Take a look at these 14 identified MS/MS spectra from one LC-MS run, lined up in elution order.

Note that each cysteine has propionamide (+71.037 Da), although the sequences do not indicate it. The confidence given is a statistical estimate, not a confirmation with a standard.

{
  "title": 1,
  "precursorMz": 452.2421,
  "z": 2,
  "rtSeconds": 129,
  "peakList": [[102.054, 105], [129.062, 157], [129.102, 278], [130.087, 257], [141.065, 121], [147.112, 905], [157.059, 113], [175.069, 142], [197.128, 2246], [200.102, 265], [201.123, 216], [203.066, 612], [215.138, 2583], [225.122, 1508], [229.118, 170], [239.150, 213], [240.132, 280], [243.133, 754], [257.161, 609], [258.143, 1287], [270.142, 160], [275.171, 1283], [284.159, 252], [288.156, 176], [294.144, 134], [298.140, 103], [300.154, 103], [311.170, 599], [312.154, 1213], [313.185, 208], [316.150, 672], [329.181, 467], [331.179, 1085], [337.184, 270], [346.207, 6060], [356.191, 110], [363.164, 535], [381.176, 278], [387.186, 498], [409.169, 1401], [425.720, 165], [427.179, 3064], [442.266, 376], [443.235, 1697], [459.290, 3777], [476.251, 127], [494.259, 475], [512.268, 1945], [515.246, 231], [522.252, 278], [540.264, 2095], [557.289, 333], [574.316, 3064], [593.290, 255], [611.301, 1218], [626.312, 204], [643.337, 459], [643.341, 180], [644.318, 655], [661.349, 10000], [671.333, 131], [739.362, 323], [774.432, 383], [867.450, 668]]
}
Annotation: {"102.054": "a1", "129.102": "y1-H2O", "130.087": "y1-NH3", "147.112": "y1", "175.069": "int SD-CO", "200.102": "int AQ", "201.123": "int LS", "203.066": "int SD", "215.138": "a2", "225.122": "b2-H2O", "229.118": "int DI", "243.133": "b2", "257.161": "y2-H2O", "258.143": "y2-NH3", "275.171": "y2", "298.140": "int LSD-H2O", "300.154": "int DIA", "312.154": "b3-H2O", "313.185": "int IAQ", "316.150": "int LSD", "329.181": "y3-NH3", "331.179": "y6²⁺", "346.207": "y3", "387.186": "int SDIA", "427.179": "b4-H2O", "442.266": "y4-NH3", "443.235": "precursor-H2O²⁺", "459.290": "y4", "540.264": "b5-H2O", "557.289": "y5-NH3", "574.316": "y5", "611.301": "b6-H2O", "643.341": "y6-H2O", "644.318": "y6-NH3", "661.349": "y6", "739.362": "b7-H2O", "774.432": "y7"}
Top candidate: ELSDIAQK, almost certain, 99%
Calculated monoisotopic mass: 902.4709 Da
Matched intensity: 80%

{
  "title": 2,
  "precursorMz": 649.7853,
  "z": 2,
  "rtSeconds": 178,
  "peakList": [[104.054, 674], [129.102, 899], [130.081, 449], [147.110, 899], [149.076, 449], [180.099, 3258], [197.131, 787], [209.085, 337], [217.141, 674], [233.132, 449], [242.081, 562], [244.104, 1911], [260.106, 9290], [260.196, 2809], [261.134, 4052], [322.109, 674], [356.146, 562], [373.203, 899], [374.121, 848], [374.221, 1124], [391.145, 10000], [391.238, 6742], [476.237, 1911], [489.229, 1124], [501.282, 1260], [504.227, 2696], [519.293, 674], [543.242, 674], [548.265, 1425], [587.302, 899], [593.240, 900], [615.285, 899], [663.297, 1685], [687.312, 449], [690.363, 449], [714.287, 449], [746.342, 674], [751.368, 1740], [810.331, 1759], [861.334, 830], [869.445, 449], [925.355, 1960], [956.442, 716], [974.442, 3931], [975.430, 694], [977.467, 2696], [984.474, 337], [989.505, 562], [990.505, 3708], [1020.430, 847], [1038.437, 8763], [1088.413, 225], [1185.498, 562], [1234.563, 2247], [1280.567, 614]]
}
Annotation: {"104.054": "imm. M", "129.102": "y1-H2O", "147.110": "y1", "233.132": "a2", "489.229": "b4", "548.265": "y5", "593.240": "y10²⁺", "663.297": "y6", "810.331": "y7", "925.355": "y8", "974.442": "y9-CH4SO", "1020.430": "y9-H2O", "1038.437": "y9", "1185.498": "y10"}
Top candidate: LM[+15.9949]LDM[+15.9949]DGTENK, almost certain, 99%
Calculated monoisotopic mass: 1297.5530 Da
Matched intensity: 27%
Protein match: phosphopyruvate hydratase (eno1a, A0A8C4I1K9)
Taxon: Dicentrarchus labrax

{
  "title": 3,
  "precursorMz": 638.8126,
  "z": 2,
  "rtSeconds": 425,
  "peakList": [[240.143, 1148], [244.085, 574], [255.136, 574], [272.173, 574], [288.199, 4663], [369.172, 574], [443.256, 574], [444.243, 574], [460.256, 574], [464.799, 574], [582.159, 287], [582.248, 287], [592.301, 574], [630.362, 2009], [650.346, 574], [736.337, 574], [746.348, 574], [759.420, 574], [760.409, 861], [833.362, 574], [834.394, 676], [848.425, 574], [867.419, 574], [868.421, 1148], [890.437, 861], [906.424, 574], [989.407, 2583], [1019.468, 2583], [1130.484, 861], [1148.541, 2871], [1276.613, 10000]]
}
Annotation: {"288.199": "y2", "369.172": "b3-H2O", "460.256": "y4", "630.362": "y6", "890.437": "y8", "989.407": "b9", "1019.468": "y9", "1148.541": "y10", "1276.613": "precursor"}
Top candidate: KEEMEGIGDIR, almost certain, 99%
Calculated monoisotopic mass: 1275.6129 Da
Matched intensity: 66%
Protein match: Titin (A0A8P4FY84)
Taxon: Dicentrarchus labrax

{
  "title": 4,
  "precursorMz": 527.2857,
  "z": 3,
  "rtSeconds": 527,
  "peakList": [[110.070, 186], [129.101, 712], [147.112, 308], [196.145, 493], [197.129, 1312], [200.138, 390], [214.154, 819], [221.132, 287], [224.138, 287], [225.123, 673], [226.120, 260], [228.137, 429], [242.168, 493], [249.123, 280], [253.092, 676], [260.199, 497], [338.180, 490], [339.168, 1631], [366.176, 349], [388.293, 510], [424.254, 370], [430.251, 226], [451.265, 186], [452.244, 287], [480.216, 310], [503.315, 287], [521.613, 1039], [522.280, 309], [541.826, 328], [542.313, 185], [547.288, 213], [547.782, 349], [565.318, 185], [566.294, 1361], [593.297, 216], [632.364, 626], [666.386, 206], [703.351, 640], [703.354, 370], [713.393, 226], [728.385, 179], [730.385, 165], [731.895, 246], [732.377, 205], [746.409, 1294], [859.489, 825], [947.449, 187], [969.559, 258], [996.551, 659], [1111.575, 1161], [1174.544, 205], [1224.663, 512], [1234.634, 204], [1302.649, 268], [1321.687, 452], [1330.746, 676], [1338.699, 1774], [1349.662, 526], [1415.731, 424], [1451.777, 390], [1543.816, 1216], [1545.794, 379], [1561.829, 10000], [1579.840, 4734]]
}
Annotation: {"110.070": "imm. H", "129.101": "y1-H2O", "147.112": "y1", "214.154": "a2", "224.138": "b2-H2O", "225.123": "b2-NH3", "228.137": "int LN", "253.092": "int DH", "260.199": "y2", "338.180": "b3-H2O", "339.168": "b3-NH3", "366.176": "int IDH", "388.293": "y3", "430.251": "y7²⁺", "451.265": "b4-H2O", "452.244": "b4-NH3", "503.315": "y4", "521.613": "precursor-NH3³⁺", "547.288": "y9-H2O²⁺", "547.782": "y9-NH3²⁺", "566.294": "b5-H2O", "632.364": "y5", "703.354": "b6-H2O", "728.385": "y6-H2O", "746.409": "y6", "859.489": "y7", "996.551": "y8", "1111.575": "y9", "1174.544": "b10-H2O", "1224.663": "y10", "1302.649": "b11-H2O", "1321.687": "y11-NH3", "1338.699": "y11", "1415.731": "b12-H2O", "1451.777": "y12", "1579.840": "precursor"}
Top candidate: QLNIDHLNEDKLK, almost certain, 99%
Calculated monoisotopic mass: 1578.8366 Da
Matched intensity: 55%
Protein match: Troponin T type 3a (skeletal, fast) (tnnt3a, A0A8C4NRE8)
Taxon: Dicentrarchus labrax

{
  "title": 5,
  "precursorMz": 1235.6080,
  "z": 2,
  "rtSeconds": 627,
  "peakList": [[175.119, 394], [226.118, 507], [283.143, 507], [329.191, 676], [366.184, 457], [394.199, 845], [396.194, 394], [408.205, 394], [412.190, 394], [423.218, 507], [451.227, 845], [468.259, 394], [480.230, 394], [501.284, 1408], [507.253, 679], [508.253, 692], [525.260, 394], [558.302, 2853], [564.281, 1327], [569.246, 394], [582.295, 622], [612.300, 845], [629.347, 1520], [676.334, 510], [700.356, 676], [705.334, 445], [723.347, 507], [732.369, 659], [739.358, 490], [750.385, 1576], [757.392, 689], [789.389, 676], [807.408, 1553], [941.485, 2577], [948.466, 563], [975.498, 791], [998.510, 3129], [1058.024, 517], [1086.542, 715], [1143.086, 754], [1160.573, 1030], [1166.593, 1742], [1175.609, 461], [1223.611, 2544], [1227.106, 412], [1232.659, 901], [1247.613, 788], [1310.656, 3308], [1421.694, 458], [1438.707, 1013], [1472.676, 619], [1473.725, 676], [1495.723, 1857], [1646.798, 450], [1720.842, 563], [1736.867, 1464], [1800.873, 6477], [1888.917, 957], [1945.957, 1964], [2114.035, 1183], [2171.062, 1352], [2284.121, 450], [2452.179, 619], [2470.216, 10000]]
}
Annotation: {"175.119": "y1", "226.118": "int GPA", "283.143": "int GPAG", "501.284": "y5", "507.253": "b6-H2O", "525.260": "b6", "558.302": "y6", "564.281": "b7-H2O", "582.295": "b7", "612.300": "y15²⁺", "629.347": "y7", "732.369": "b9-H2O", "739.358": "y18-H2O²⁺", "750.385": "b9", "757.392": "y9", "789.389": "b10-H2O", "807.408": "b10", "941.485": "y11", "975.498": "b12", "998.510": "y12", "1160.573": "b14", "1166.593": "y14", "1223.611": "y15", "1227.106": "precursor-NH3²⁺", "1247.613": "b15", "1310.656": "y16", "1421.694": "y17-NH3", "1438.707": "y17", "1495.723": "y18", "1646.798": "y20-NH3", "1720.842": "y21", "1888.917": "y23", "1945.957": "y24", "2114.035": "y26", "2171.062": "y27", "2284.121": "y28", "2470.216": "precursor"}
Top candidate: GELGPAGPAGPAGQSGPAGPSGAAGPTGAR, almost certain, 99%
Calculated monoisotopic mass: 2469.1997 Da
Matched intensity: 71%

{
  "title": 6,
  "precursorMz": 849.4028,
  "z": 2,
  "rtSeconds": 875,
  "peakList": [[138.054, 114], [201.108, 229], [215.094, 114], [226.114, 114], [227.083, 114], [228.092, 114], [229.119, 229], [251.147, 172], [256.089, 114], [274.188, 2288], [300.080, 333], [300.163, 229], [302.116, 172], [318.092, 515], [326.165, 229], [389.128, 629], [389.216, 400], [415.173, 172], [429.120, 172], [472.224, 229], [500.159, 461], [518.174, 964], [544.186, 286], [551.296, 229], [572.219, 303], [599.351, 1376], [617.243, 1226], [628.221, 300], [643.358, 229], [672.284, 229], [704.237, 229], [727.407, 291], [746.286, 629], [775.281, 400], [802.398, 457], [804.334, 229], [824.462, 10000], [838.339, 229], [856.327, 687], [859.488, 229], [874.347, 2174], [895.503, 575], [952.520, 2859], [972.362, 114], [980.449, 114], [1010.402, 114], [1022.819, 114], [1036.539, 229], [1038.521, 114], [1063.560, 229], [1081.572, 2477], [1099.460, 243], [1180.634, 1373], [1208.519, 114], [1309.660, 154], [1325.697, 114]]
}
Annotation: {"229.119": "int EV", "274.188": "y2", "300.080": "b3-H2O", "318.092": "b3", "389.128": "b4", "389.216": "y3", "500.159": "b5-H2O", "518.174": "b5", "599.351": "y5", "617.243": "b6", "727.407": "y7", "746.286": "b7", "824.462": "y8", "856.327": "b9-H2O", "874.347": "b9", "895.503": "y9", "952.520": "y10", "1010.402": "b11-H2O", "1063.560": "y11-H2O", "1081.572": "y11", "1099.460": "b12", "1180.634": "y12", "1309.660": "y13"}
Top candidate: DSDAEVEGAPGAPLDVR, almost certain, 99%
Calculated monoisotopic mass: 1696.7904 Da
Matched intensity: 82%

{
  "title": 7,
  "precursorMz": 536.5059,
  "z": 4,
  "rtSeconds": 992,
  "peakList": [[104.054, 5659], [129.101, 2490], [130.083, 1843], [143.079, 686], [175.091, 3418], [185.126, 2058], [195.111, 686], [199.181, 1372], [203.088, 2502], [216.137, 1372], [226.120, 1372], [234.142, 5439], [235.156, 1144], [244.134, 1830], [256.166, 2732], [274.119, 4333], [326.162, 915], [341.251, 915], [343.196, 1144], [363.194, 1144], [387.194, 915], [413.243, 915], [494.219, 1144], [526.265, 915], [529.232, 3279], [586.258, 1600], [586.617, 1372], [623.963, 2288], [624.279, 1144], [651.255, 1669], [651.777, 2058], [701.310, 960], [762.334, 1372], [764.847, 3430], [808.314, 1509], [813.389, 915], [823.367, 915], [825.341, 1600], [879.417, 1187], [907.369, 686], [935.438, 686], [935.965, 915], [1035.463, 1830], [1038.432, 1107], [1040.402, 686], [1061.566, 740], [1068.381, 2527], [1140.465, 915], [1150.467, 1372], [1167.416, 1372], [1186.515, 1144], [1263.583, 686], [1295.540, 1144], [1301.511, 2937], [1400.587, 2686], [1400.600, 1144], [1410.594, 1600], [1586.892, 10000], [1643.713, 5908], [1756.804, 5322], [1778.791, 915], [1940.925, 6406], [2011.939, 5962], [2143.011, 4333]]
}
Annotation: {"104.054": "imm. M", "129.101": "y1-H2O", "130.083": "y1-NH3", "175.091": "a2", "185.126": "int AL", "203.088": "b2", "216.137": "y2-H2O", "234.142": "y2", "256.166": "int AAL", "274.119": "b3", "343.196": "int DKV", "363.194": "y3", "494.219": "y4", "529.232": "y8²⁺", "623.963": "y15³⁺", "651.255": "y10²⁺", "764.847": "y12²⁺", "935.438": "y15²⁺", "1186.515": "y9", "1301.511": "y10", "1400.600": "y11", "1643.713": "y13", "1756.804": "y14", "1940.925": "y16", "2011.939": "y17"}
Top candidate: MAALIDKVDEERYDMESK, almost certain, 99%
Calculated monoisotopic mass: 2141.9973 Da
Matched intensity: 56%
Protein match: Troponin I2, fast skeletal type (A0A8P4K913)
Taxon: Dicentrarchus labrax

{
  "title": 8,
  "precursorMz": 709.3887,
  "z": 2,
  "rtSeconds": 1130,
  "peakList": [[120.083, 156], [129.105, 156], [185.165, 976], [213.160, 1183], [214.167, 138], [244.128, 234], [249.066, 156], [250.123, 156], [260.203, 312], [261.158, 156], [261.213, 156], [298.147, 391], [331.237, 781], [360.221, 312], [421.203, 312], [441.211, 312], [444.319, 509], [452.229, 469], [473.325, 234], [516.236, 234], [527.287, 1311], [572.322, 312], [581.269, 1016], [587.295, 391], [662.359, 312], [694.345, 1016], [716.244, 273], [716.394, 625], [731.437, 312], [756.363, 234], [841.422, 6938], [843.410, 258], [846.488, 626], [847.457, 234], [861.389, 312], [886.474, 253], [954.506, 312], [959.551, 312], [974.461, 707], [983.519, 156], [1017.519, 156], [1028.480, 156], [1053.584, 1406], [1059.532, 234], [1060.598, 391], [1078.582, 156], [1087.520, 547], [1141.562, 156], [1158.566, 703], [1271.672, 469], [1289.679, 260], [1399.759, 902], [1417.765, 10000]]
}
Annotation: {"244.128": "b2", "331.237": "y3", "441.211": "b4-H2O", "444.319": "y4", "731.437": "y6", "846.488": "y7", "861.389": "b7", "959.551": "y8", "974.461": "b8", "1060.598": "y9", "1141.562": "b10-NH3", "1158.566": "b10", "1271.672": "b11", "1289.679": "y11", "1417.765": "precursor"}
Top candidate: KDNTIDCIIAIK, almost certain, 99%
Calculated monoisotopic mass: 1416.7647 Da
Matched intensity: 41%

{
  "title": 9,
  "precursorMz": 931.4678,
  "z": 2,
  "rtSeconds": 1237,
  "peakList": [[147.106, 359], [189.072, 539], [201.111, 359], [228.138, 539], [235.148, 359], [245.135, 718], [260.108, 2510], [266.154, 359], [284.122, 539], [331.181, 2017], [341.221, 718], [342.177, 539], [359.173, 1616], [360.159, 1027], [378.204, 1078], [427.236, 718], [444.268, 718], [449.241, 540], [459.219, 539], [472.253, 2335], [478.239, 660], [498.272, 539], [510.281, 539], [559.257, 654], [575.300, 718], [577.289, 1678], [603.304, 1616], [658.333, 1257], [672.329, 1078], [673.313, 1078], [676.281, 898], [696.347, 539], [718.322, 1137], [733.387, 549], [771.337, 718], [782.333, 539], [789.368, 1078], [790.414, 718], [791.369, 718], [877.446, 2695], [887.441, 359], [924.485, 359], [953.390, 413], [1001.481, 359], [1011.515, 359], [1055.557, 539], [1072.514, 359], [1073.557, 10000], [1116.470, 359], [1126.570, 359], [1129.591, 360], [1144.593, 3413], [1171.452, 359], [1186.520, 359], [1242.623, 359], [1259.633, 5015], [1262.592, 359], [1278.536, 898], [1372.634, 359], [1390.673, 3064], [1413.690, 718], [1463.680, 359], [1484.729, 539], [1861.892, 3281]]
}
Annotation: {"189.072": "b2", "245.135": "int LM", "260.108": "b3", "331.181": "a4", "341.221": "int GAVL", "359.173": "b4", "360.159": "int LMD", "378.204": "y4", "444.268": "a5", "449.241": "y5", "472.253": "b5", "577.289": "y7", "603.304": "b6", "718.322": "b7", "733.387": "y9", "789.368": "b8", "790.414": "y10", "877.446": "y11", "1055.557": "y13-H2O", "1072.514": "b11", "1073.557": "y13", "1126.570": "y14-H2O", "1144.593": "y14", "1242.623": "y15-NH3", "1259.633": "y15", "1372.634": "y16-H2O", "1390.673": "y16", "1413.690": "b16", "1484.729": "b17"}
Top candidate: MGAVLMDAPVSGGVGAASSGK, highly likely, 90%
Calculated monoisotopic mass: 1860.9074 Da
Matched intensity: 68%
Protein match: 3-hydroxyisobutyrate dehydrogenase (hibadhb, A0A8C4NN06)
Taxon: Dicentrarchus labrax

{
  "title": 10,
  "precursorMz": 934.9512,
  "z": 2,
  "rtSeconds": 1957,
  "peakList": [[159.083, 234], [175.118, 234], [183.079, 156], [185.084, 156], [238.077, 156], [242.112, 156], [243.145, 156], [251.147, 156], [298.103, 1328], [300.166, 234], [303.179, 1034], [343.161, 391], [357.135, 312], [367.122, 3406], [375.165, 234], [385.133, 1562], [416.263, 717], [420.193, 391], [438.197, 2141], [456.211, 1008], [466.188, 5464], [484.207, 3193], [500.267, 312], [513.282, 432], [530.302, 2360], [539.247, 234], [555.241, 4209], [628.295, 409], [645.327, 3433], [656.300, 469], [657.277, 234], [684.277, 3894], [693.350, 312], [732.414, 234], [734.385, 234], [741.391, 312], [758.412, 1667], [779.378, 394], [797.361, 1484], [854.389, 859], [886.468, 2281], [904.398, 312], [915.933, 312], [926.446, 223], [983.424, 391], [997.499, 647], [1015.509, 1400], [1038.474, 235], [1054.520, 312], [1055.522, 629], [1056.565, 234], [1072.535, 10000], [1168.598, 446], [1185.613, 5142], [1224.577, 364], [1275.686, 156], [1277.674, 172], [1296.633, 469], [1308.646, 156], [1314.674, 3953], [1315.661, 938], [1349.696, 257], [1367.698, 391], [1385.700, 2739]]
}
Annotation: {"175.118": "y1", "183.079": "b2", "298.103": "b3", "303.179": "y2", "343.161": "int IDN", "367.122": "b4-H2O", "385.133": "b4", "416.263": "y3", "466.188": "b5-H2O", "484.207": "b5", "513.282": "y4-NH3", "530.302": "y4", "555.241": "b6", "628.295": "y5-NH3", "645.327": "y5", "684.277": "b7", "693.350": "y12²⁺", "734.385": "y13-NH3²⁺", "741.391": "y6-NH3", "758.412": "y6", "797.361": "b8", "854.389": "b9", "886.468": "y7", "926.446": "precursor-NH3²⁺", "983.424": "b10", "997.499": "y8-H2O", "1015.509": "y8", "1054.520": "y9-H2O", "1055.522": "y9-NH3", "1072.535": "y9", "1168.598": "y10-NH3", "1185.613": "y10", "1224.577": "b12", "1296.633": "y11-H2O", "1314.674": "y11", "1367.698": "y12-H2O", "1385.700": "y12"}
Top candidate: [-17.0265]-QADSVAELGEQIDNLQR, almost certain, 99%
Calculated monoisotopic mass: 1867.8912 Da
Matched intensity: 87%

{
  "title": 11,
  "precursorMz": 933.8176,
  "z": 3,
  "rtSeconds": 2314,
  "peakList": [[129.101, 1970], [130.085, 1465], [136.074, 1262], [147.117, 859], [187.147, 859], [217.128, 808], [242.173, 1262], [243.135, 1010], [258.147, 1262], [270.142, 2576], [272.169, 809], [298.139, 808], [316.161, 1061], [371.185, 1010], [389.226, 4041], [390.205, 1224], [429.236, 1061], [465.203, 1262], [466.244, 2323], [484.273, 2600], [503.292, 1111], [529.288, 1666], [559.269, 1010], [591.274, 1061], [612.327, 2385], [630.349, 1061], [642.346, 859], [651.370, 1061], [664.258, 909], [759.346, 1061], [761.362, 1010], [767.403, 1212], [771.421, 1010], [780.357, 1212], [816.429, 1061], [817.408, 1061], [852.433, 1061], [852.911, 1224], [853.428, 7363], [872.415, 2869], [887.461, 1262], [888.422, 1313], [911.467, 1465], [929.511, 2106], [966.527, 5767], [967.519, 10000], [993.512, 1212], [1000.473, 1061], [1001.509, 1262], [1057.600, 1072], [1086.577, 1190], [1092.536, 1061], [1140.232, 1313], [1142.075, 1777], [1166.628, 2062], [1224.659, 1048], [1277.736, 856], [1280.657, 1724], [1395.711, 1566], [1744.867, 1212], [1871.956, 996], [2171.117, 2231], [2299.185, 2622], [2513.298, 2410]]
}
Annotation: {"129.101": "y1-H2O", "130.085": "y1-NH3", "136.074": "imm. Y", "258.147": "y2-H2O", "270.142": "b3-H2O", "429.236": "int IISD", "484.273": "b5-H2O", "612.327": "y11²⁺", "630.349": "b6", "651.370": "y5", "816.429": "b7", "817.408": "b15²⁺", "852.433": "b16-NH3²⁺", "853.428": "y7", "929.511": "b8", "966.527": "y8", "1057.600": "b9", "1166.628": "y10", "1224.659": "b11-NH3", "1280.657": "y12", "1395.711": "y13"}
Top candidate: TSVTLQWLKPSYDGGSIISDYVIEK, highly likely, 90%
Calculated monoisotopic mass: 2798.4378 Da
Matched intensity: 39%
Protein match: Titin (A0A8P4FY84)
Taxon: Dicentrarchus labrax

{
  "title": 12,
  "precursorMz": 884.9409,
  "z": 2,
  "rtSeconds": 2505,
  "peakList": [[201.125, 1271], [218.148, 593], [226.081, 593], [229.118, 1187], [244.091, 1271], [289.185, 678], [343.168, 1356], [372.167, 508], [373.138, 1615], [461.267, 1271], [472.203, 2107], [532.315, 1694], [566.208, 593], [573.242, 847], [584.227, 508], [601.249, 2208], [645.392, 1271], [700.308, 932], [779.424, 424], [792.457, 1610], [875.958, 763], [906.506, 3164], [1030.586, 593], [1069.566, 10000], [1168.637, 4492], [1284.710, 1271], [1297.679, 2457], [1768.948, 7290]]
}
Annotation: {"201.125": "a2", "218.148": "y2", "226.081": "int NE-H2O", "229.118": "b2", "244.091": "int NE", "289.185": "y3", "461.267": "y5", "472.203": "b4", "532.315": "y6", "584.227": "b5-NH3", "601.249": "b5", "645.392": "y7", "700.308": "b6", "792.457": "y8", "906.506": "y9", "1069.566": "y10", "1168.637": "y11", "1297.679": "y12"}
Top candidate: DINEEVYNFLATAAAK, almost certain, 99%
Calculated monoisotopic mass: 1767.8679 Da
Matched intensity: 71%
Protein match: Aconitate hydratase, mitochondrial (LOC127356333, A0A8C4EGM9)
Taxon: Dicentrarchus labrax

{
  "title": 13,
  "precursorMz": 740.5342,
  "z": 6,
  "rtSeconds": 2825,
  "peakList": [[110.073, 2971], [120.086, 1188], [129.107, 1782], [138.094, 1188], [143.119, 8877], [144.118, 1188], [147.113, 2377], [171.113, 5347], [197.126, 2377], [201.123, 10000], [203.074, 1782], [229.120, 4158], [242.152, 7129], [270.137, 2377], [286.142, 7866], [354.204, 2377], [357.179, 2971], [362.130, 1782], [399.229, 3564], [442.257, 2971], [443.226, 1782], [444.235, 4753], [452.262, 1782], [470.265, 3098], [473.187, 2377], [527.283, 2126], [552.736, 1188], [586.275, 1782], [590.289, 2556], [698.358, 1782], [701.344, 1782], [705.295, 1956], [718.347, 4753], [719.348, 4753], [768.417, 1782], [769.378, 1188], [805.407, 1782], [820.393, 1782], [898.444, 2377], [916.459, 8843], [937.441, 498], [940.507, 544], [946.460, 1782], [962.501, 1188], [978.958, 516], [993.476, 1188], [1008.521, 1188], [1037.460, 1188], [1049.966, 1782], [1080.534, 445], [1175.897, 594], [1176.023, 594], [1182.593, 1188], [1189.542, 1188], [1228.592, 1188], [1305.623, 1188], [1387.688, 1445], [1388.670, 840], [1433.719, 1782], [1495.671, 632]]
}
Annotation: {"110.073": "imm. H", "143.119": "a2", "147.113": "y1", "171.113": "b2", "242.152": "int LAG", "286.142": "b3", "357.179": "int DLAG", "399.229": "b4", "470.265": "b5", "473.187": "int DDLE", "527.283": "b6", "586.275": "y10-H2O²⁺", "590.289": "y4", "718.347": "y5", "898.444": "y7-H2O", "916.459": "y7", "1037.460": "y18-H2O²⁺", "1189.542": "y10"}
Top candidate: GLDLAGLLDDLEKAPEHSIFVLHACAHNPTGTDPTQEQWK, highly likely, 90%
Calculated monoisotopic mass: 4437.1699 Da
Matched intensity: 48%

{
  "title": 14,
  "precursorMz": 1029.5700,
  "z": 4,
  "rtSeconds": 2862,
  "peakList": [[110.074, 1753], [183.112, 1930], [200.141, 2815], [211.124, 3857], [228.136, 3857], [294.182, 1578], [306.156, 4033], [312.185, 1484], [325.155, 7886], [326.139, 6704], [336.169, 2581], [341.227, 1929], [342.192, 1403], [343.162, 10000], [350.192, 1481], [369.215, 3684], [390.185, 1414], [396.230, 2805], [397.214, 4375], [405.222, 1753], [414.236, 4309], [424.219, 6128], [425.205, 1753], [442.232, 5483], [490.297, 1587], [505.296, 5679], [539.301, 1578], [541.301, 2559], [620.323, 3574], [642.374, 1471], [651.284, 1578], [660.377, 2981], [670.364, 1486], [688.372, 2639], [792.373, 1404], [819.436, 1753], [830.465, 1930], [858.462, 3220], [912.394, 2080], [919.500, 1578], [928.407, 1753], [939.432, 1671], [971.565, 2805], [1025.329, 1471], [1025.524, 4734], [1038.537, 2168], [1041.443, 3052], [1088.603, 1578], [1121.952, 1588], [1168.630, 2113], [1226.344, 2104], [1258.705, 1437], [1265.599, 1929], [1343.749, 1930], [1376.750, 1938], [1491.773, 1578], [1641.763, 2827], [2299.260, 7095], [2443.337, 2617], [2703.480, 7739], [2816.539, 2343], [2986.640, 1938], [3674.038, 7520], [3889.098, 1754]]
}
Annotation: {"110.074": "imm. H", "200.141": "a2", "228.136": "b2", "306.156": "int PAH", "325.155": "b3-H2O", "326.139": "b3-NH3", "343.162": "b3", "405.222": "int PAHV", "414.236": "a4", "424.219": "b4-H2O", "425.205": "b4-NH3", "442.232": "b4", "505.296": "y5", "541.301": "int PTLTGA", "620.323": "y6", "792.373": "y8", "939.432": "y9", "1025.329": "precursor-NH3⁴⁺", "1343.749": "y26-NH3²⁺", "1491.773": "y15", "2299.260": "y22", "2703.480": "y26", "2816.539": "y27", "2986.640": "y29", "3674.038": "y36"}
Top candidate: QVDVPTLTGAFGILPAHVPTLQVLRPGVVTVFGDDGSTIK, highly likely, 90%
Calculated monoisotopic mass: 4114.2467 Da
Matched intensity: 54%
Protein match: ATP synthase F(1) complex subunit delta, mitochondrial (A0A8C4F7J7)
Taxon: Dicentrarchus labrax

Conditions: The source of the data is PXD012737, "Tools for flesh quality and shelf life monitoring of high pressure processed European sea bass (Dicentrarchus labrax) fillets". The sample originates from Dicentrarchus labrax. The proteins underwent trypsin digestion. For these measurements the instrument was TripleTOF 5600.